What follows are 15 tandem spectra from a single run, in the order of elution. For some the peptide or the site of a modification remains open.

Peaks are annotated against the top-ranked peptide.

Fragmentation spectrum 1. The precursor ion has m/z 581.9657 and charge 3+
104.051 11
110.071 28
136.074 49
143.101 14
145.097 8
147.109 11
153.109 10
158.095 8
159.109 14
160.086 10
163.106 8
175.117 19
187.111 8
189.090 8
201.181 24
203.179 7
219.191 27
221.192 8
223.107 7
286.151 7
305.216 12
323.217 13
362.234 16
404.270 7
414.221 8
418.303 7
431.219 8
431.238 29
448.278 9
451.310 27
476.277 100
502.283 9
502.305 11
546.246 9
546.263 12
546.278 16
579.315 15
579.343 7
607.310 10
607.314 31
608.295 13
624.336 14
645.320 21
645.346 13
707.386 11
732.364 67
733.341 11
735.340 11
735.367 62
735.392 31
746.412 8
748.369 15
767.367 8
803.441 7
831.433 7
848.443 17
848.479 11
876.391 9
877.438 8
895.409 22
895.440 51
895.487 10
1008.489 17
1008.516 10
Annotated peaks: 175.117 is y1, 431.238 is y3, 546.263 is y4, 645.320 is y5, 732.364 is y6, 895.440 is y7, 1008.516 is y8, 362.234 is b1, 476.277 is b2, 607.314 is b3, 735.367 is b4, 158.095 is y1-NH3, 286.151 is y2-NH3, 831.433 is b5-NH3, 448.278 is a2, 579.315 is a3, 707.386 is a4, 104.051 is imm M, 136.074 is imm Y
Sequence: [iTRAQ8plex]-GNMQLYSVDQQR picked at isotope +1
Probability: 0.99
Competing matches: n/a
Molecular formula: C66[13C]7H119N22[15N]O24S; Cleavages seen: 10 of 11

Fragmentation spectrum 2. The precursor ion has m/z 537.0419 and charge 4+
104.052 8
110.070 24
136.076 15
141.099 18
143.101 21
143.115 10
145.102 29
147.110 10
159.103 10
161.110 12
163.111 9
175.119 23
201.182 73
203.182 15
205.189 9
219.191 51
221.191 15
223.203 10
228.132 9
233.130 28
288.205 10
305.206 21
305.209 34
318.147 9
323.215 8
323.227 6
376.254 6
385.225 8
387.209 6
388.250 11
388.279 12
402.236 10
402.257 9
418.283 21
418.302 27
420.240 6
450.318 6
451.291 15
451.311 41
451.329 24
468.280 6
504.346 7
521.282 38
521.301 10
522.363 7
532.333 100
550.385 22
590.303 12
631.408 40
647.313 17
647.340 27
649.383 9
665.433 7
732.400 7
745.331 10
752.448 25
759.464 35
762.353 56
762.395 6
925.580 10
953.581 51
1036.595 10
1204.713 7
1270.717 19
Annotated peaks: 175.119 is y1, 288.205 is y2, 402.236 is y3, 590.303 is y5, 647.340 is y6, 762.353 is y7, 521.282 is b2, 953.581 is b3, 1270.717 is b6, 385.225 is y3-NH3, 745.331 is y7-NH3, 925.580 is a3, 104.052 is imm M, 136.076 is imm Y, 305.209 is cleaved tag
Sequence: [iTRAQ8plex]-TDK[iTRAQ8plex]PYGIN[Deamidated]GGMNLR
Probability: 0.90
Competing matches: n/a
Molecular formula: C79[13C]14H153N25[15N]2O28S; Precursor error: -5.8 ppm; Cleavages seen: 9 of 13

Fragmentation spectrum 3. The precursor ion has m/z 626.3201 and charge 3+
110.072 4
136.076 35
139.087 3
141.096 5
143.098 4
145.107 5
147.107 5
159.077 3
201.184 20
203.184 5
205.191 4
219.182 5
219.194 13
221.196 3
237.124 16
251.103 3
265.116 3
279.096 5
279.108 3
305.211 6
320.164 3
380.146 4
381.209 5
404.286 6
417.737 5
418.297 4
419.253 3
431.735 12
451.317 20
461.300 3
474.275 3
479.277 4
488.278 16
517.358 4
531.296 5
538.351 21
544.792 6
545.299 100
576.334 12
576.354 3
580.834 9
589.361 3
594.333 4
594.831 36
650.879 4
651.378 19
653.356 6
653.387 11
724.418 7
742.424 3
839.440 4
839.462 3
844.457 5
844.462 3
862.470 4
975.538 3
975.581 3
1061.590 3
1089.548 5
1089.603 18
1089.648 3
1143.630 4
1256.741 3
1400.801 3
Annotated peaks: nothing assigned
Sequence: unknown

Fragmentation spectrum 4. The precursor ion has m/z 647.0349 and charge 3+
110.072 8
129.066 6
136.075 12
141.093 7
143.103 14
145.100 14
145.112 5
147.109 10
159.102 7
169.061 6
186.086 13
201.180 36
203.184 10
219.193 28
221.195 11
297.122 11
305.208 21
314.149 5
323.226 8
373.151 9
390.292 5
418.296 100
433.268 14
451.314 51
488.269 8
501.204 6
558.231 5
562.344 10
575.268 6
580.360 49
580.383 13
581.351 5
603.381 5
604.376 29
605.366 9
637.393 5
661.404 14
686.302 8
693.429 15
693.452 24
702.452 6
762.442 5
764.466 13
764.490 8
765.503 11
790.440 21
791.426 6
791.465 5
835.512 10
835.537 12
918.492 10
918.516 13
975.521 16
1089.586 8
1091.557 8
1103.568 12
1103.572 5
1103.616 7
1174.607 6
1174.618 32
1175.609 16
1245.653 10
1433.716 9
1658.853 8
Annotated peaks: 451.314 is y1, 580.360 is y2, 693.452 is y3, 764.490 is y4, 835.512 is y5, 418.296 is b1, 604.376 is b2, 661.404 is b3, 790.440 is b4, 918.492 is b5, 975.521 is b6, 1103.572 is b7, 1174.618 is b8, 1245.653 is b9, 562.344 is y2-H2O, 762.442 is a4, 186.086 is internal-QG, 373.151 is internal-WGE
Sequence: [iTRAQ8plex]-IWGEQGQAALEK[iTRAQ8plex] picked at isotope +1
Probability: 0.99
Competing matches: n/a
Molecular formula: C73[13C]14H140N22[15N]2O25; Cleavages seen: 11 of 11

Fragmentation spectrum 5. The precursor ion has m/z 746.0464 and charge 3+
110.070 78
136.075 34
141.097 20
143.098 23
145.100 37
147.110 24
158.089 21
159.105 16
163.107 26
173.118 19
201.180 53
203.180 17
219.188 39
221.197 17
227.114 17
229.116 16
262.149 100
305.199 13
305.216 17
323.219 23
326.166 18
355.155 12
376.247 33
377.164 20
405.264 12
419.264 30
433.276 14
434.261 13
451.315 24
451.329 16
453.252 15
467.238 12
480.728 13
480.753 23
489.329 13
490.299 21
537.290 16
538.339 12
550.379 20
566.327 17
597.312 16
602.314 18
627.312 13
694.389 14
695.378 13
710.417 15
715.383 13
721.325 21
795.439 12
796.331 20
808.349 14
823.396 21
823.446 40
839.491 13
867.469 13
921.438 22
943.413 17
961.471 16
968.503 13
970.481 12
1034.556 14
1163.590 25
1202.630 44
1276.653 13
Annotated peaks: 262.149 is y2, 721.325 is y6, 808.349 is y7, 921.438 is y8, 1163.590 is y10, 1276.653 is y11, 419.264 is b1, 566.327 is b2, 694.389 is b3, 823.446 is b4, 480.753 is b5++, 537.290 is b6++, 1202.630 is b7, 538.339 is a2, 795.439 is a4, 110.070 is imm H, 305.216 is cleaved tag
Sequence: [iTRAQ8plex]-NFQEHLELLSSEQN[Deamidated]SR
Probability: 0.30
Competing matches: none of these (0.70)

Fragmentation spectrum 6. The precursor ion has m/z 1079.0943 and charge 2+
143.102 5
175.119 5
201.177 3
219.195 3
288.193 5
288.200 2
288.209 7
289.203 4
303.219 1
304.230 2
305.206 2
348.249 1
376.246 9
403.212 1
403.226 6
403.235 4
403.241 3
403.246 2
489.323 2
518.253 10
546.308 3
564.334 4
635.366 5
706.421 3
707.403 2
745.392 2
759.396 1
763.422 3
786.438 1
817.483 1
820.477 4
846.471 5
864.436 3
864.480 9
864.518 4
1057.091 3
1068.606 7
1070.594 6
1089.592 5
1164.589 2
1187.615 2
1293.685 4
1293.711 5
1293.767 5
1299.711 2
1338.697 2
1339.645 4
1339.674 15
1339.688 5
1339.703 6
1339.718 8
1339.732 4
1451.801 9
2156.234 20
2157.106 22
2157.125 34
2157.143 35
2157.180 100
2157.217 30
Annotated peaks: 175.119 is y1, 288.200 is y2, 403.226 is y3, 518.253 is y4, 745.392 is y6, 1068.606 is y9, 1293.711 is y11, 1451.801 is y13, 376.246 is b1, 564.334 is b3, 635.366 is b4, 763.422 is b6, 864.480 is b7, 1089.592 is b9, 1299.711 is b11, 546.308 is b3-H2O, 846.471 is b7-H2O, 348.249 is a1, 1070.594 is parent-NH3++, 2157.180 is parent
Sequence: [iTRAQ8plex]-ATSAAGTPQPLLQVN[Deamidated]DLR
Probability: 0.98
Competing matches: n/a
Molecular formula: C86[13C]7H157N26[15N]O31; Precursor error: -0.2 ppm; Cleavages seen: 13 of 17

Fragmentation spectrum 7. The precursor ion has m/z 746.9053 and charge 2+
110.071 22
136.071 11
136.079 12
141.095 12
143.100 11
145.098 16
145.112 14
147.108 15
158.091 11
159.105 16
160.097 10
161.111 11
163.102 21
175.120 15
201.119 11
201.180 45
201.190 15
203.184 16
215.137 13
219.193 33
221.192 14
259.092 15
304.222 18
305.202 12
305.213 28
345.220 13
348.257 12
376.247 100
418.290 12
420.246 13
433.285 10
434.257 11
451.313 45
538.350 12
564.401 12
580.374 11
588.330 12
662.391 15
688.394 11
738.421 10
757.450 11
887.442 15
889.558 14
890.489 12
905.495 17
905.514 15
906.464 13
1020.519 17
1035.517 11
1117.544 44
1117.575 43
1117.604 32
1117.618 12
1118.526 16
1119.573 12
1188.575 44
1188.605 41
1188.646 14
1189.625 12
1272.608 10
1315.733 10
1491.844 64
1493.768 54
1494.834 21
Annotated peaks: 175.120 is y1, 345.220 is y3, 905.495 is y8, 1020.519 is y9, 1117.575 is y10, 376.247 is b1, 588.330 is b3, 906.464 is b6, 1035.517 is b7, 158.091 is y1-NH3, 348.257 is a1, 305.213 is cleaved tag
Sequence: [iTRAQ8plex]-APN[Deamidated]NFGEIIGR
Probability: 0.99
Competing matches: n/a
Molecular formula: C59[13C]7H105N18[15N]O20; Precursor error: -1.9 ppm; Cleavages seen: 7 of 10

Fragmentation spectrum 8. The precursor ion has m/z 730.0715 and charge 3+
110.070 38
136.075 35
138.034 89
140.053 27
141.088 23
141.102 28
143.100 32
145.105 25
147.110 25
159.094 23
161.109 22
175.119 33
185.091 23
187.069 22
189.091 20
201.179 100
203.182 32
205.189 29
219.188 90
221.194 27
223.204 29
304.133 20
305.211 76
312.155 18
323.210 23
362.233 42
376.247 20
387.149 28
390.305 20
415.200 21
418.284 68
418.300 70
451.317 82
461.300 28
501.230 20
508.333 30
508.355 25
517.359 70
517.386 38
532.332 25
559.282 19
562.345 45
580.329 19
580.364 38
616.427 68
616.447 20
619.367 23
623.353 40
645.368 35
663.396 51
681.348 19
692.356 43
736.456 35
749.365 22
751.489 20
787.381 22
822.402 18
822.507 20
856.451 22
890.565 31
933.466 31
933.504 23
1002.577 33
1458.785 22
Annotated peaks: 451.317 is y1, 580.364 is y2, 376.247 is b1, 749.365 is b5, 933.504 is b7, 562.345 is y2-H2O, 619.367 is y8-H2O++, 136.075 is imm Y, 305.211 is cleaved tag
Sequence: [iTRAQ8plex]-AN[Deamidated]GNSLAISQALYEK[iTRAQ8plex]
Probability: 0.25
Competing matches: [iTRAQ8plex]-ANGN[Deamidated]SLAISQALYEK[iTRAQ8plex] (0.10); none of these (0.65)
Localization is not certain.

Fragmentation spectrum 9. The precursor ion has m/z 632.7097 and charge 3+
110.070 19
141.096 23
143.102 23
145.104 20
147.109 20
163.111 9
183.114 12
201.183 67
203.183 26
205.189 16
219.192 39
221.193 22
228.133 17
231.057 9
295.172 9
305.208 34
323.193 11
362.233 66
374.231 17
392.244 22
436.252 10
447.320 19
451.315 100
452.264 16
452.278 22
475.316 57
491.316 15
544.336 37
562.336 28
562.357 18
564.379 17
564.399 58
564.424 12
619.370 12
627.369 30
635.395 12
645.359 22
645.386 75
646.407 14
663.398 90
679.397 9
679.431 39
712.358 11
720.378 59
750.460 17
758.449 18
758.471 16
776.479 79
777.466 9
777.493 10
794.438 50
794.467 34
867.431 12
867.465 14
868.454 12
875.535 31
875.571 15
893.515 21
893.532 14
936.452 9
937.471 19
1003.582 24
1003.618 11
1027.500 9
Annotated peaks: 451.315 is y1, 564.399 is y2, 679.431 is y3, 794.467 is y4, 893.532 is y5, 362.233 is b1, 475.316 is b2, 562.357 is b3, 663.398 is b4, 776.479 is b5, 875.535 is b6, 1003.618 is b7, 1003.582 is y6-H2O, 544.336 is b3-H2O, 645.386 is b4-H2O, 758.471 is b5-H2O, 447.320 is a2, 228.133 is internal-VQ
Sequence: [iTRAQ8plex]-GISTIVQVN[Deamidated]DLK[iTRAQ8plex]
Probability: 0.99
Competing matches: n/a
Molecular formula: C70[13C]14H146N20[15N]2O26; Precursor error: -6.1 ppm; Cleavages seen: 11 of 11

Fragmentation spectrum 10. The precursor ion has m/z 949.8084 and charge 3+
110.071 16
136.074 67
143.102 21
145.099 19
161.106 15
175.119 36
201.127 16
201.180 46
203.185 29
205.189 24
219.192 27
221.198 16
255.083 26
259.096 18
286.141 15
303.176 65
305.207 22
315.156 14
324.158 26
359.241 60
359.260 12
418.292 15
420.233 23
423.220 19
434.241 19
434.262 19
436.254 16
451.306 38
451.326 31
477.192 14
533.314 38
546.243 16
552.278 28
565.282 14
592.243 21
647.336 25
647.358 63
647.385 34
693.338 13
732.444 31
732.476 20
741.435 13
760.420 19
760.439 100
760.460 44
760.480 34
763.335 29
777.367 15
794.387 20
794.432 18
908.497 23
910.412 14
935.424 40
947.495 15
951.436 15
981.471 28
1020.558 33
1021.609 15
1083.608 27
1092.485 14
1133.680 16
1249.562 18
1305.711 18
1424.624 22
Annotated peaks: 175.119 is y1, 303.176 is y2, 935.424 is y9, 1249.562 is y12, 436.254 is b1, 794.387 is b4, 1020.558 is b6, 1305.711 is b9, 777.367 is b4-NH3, 136.074 is imm Y
Sequence: [iTRAQ8plex]-MEQTLLLN[Deamidated]GYQSNLSSTNAGDQR picked at isotope +2
Probability: 0.65
Competing matches: [iTRAQ8plex]-MEQTLLLNGYQSNLSSTNAGDQR picked at isotope +3 (0.15); none of these (0.20)
Deamidation and a 13C precursor both add about 1 Da.
Source protein: Ubiquitin-like domain-containing protein (Ahy_B06g079786, A0A444YG33)

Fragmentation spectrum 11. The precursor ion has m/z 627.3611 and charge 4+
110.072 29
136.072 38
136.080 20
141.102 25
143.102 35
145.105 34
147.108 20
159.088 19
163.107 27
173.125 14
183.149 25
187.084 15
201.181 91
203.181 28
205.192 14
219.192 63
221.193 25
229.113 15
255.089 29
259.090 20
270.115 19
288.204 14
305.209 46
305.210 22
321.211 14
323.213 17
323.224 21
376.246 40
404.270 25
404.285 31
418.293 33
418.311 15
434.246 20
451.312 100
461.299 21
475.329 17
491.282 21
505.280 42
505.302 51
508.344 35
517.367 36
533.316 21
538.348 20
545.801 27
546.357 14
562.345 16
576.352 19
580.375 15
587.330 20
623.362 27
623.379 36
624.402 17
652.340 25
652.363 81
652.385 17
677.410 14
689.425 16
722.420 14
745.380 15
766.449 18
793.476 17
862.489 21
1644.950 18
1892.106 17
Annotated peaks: 451.312 is y1, 508.344 is y2, 623.362 is y3, 1644.950 is y9, 376.246 is b1, 505.302 is b2, 652.363 is b3, 862.489 is b5, 505.280 is internal-FPIF, 305.210 is cleaved tag
Sequence: [iTRAQ8plex]-AEFPIFDK[iTRAQ8plex]VEVN[Deamidated]GK[iTRAQ8plex]
Probability: 0.98
Competing matches: n/a
Molecular formula: C95[13C]21H184N25[15N]3O32; Precursor error: -3.7 ppm; Cleavages seen: 7 of 13

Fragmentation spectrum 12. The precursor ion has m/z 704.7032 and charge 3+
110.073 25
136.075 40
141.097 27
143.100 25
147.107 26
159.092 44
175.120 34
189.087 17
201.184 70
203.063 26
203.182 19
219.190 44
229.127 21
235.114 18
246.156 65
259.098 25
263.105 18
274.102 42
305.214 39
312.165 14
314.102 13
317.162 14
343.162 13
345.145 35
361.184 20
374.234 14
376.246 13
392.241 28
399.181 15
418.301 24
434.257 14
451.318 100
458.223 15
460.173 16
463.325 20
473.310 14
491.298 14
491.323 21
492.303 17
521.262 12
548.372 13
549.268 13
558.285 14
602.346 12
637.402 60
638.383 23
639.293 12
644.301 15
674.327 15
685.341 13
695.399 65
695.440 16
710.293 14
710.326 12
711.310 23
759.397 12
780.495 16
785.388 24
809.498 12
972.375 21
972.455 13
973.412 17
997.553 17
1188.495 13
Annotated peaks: 451.318 is y1, 637.402 is y2, 203.063 is b2, 274.102 is b3, 345.145 is b4, 458.223 is b5, 685.341 is b7, 343.162 is internal-VQD, 159.092 is imm W, 305.214 is cleaved tag
Sequence: SDAAIVQDSELQAFWK[iTRAQ8plex]
Probability: 0.35
Competing matches: SDAALVQDSELQAFWK[iTRAQ8plex] (0.35); none of these (0.30)
Leucine and isoleucine cannot be told apart here.

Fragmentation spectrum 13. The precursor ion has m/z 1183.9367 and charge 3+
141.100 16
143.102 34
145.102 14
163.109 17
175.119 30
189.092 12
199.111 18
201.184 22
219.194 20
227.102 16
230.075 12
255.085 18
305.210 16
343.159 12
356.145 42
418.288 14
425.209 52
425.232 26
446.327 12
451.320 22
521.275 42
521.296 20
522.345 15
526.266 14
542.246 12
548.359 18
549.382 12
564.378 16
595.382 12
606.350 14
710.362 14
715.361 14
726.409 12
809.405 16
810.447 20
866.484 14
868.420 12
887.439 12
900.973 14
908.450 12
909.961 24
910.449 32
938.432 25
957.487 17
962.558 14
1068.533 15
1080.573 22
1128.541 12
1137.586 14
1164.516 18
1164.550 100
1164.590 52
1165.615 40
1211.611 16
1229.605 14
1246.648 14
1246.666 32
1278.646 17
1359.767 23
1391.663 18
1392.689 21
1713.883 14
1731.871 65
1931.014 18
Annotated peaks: nothing assigned
Sequence: unidentified

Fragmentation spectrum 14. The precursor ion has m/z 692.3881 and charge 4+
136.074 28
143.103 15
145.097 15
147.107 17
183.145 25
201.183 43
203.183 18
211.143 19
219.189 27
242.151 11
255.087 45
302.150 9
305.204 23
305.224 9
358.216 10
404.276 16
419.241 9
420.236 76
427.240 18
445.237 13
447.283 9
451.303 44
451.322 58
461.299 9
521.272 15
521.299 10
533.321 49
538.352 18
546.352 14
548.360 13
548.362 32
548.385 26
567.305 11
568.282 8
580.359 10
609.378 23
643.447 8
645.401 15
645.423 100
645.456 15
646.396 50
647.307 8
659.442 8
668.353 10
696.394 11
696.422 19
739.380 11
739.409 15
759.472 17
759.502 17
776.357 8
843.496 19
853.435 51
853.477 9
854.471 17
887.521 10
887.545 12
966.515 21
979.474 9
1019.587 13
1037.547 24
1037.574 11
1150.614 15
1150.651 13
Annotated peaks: 451.322 is y1, 548.362 is y2, 645.423 is y3, 420.236 is b1, 668.353 is b3, 739.380 is b4, 853.435 is b5, 966.515 is b6, 1037.547 is b7, 1150.651 is b8
Sequence: [iTRAQ8plex]-N[Deamidated]TFANLALPLFSMAEPVPPK[iTRAQ8plex]
Probability: 0.98
Competing matches: n/a
Molecular formula: C115[13C]14H204N28[15N]2O34S; Precursor error: -2.0 ppm; Cleavages seen: 10 of 19

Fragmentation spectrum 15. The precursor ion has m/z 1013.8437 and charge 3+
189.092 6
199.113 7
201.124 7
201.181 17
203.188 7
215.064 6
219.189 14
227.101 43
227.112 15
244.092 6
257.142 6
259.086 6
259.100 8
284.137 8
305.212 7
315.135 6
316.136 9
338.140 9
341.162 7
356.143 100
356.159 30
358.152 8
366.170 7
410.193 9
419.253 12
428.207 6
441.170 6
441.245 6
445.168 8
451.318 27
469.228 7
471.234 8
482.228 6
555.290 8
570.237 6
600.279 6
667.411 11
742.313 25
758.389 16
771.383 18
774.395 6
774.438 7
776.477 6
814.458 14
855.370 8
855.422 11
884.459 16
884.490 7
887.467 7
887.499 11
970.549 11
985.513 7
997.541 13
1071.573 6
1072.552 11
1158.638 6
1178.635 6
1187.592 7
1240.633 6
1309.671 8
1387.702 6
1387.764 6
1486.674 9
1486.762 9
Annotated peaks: 758.389 is y6, 985.513 is y8, 1072.552 is y9, 771.383 is b4, 884.459 is b5, 997.541 is b6, 1240.633 is b8, 428.207 is y7-NH3++, 1309.671 is b9-H2O, 305.212 is cleaved tag
Sequence: [iTRAQ8plex]-SYSEIINESLIEAVDSLNPFMHAR
Probability: 0.80
Competing matches: none of these (0.20)

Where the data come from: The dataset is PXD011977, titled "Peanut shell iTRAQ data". Sampled organism(s): Arachis hypogaea. The sample: run type: fraction series; material: shell; extract: high-pH reversed-phase peptide fraction; itraq channels: mixed treatment conditions. Proteolysis was carried out with trypsin. Measurements were performed with TripleTOF 5600 as the instrument.